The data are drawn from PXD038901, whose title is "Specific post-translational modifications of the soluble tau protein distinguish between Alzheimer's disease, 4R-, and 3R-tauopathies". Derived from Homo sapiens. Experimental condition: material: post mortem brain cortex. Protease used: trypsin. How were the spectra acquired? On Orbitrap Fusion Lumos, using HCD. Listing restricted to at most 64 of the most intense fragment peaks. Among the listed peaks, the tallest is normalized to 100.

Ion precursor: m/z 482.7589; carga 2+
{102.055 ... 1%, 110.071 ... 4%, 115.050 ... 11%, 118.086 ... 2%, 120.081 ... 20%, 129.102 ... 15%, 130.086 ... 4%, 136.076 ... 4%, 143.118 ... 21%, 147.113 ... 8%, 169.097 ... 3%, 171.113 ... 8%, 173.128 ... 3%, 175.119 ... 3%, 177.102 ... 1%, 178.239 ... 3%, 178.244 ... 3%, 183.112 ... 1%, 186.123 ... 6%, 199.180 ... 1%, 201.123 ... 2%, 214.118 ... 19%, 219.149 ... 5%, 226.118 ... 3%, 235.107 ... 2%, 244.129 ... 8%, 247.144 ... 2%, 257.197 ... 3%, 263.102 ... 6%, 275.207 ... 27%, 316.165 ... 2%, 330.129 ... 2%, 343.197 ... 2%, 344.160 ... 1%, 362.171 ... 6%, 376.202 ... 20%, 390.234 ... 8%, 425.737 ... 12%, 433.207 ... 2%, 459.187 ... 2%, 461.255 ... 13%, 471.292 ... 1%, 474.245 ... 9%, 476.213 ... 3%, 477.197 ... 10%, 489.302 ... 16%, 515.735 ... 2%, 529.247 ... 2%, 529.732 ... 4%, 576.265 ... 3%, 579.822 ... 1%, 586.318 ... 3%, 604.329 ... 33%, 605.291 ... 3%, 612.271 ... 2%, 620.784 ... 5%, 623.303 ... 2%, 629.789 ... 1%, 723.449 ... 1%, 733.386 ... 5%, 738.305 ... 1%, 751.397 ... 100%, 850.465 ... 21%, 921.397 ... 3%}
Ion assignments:
147.113 → y1 +K
275.207 → y2 +K
390.234 → y3 +D
489.302 → y4 +V
604.329 → y5 +D
751.397 → y6 +F
376.202 → y6(2+)
850.465 → y7 +V
425.737 → y7(2+)
115.050 → b1 +(carb)-A
214.118 → b2 +V
476.213 → b4 +FD
129.102 → y1-H2O
130.086 → y1-NH3
257.197 → y2-H2O
471.292 → y4-H2O
586.318 → y5-H2O
733.386 → y6-H2O
186.123 → a2
474.245 → parent-NH3(2+)
219.149 → int. VF-CO
235.107 → int. FD-CO
244.129 → int. DK
247.144 → int. VF
263.102 → int. FD
330.129 → int. DVD
343.197 → int. VDK
362.171 → int. VFD
477.197 → int. FDVD
120.081 → F immonium
Call: (carb)-AVFDVDKK (fair)